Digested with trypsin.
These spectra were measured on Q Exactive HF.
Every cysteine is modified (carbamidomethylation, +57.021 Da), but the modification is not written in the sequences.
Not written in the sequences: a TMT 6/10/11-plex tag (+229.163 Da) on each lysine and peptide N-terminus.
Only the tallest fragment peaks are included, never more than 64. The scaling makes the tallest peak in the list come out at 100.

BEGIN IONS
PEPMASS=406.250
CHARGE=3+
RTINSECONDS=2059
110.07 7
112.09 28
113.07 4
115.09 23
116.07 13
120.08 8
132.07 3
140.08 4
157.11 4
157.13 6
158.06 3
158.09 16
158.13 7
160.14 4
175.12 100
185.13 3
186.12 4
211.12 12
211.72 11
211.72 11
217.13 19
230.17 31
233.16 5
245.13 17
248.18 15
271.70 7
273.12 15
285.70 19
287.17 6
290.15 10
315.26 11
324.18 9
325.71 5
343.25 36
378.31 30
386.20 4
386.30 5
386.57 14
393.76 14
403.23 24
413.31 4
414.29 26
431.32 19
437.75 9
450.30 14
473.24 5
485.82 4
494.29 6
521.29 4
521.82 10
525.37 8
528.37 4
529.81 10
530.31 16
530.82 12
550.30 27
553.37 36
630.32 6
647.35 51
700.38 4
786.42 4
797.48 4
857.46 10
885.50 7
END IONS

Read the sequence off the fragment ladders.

With a charge of 3+, the precursor at m/z 406.250 amounts to 1215.728 Da as a neutral molecule.

y ladder from the C-terminus, baseline water + proton = 19.018:
y1 175.12: +156.10 = R
y2 290.15: +115.03 = D
y3 403.23: +113.08 = L/I
y4 550.30: +147.07 = F
y5 647.35: +97.05 = P
Beyond the last y ion, up to the whole peptide (MH+): 569.39 = an unresolved gap

b ions: N-terminus first, starting mass one proton (1.007):
b1 343.25: +342.24 = L/I with the terminal +229.16
b2 414.29: +71.04 = A

The complement of y 647.35 lies 156.10 from b 414.29: R

We match the spectrum to LARPFIDR, calculated mass 1215.729 Da. The ladders do not distinguish L from I.

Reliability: very high, 99%
Fragment ions:
| m/z | ion |
|---|---|
| 112.09 | imm R-NH3 |
| 120.08 | imm F |
| 157.11 | y_1-H2O |
| 158.09 | y_1-NH3 |
| 175.12 | y_1 |
| 217.13 | int. PF-CO |
| 230.17 | cleaved tag |
| 245.13 | int. PF |
| 273.12 | y_2-NH3 |
| 285.70 | b_3++ |
| 290.15 | y_2 |
| 315.26 | a_1 |
| 324.18 | y_5++ |
| 325.71 | b_4-NH3++ |
| 343.25 | b_1 |
| 386.20 | y_3-NH3 |
| 386.30 | a_2 |
| 403.23 | y_3 |
| 414.29 | b_2 |
| 437.75 | y_7++ |
| 473.24 | int. PFID |
| 521.82 | b_7++ |
| 550.30 | y_4 |
| 553.37 | b_3-NH3 |
| 630.32 | y_5-NH3 |
| 647.35 | y_5 |
| 786.42 | y_6-NH3 |
| 797.48 | b_5-NH3 |
| 857.46 | y_7-NH3 |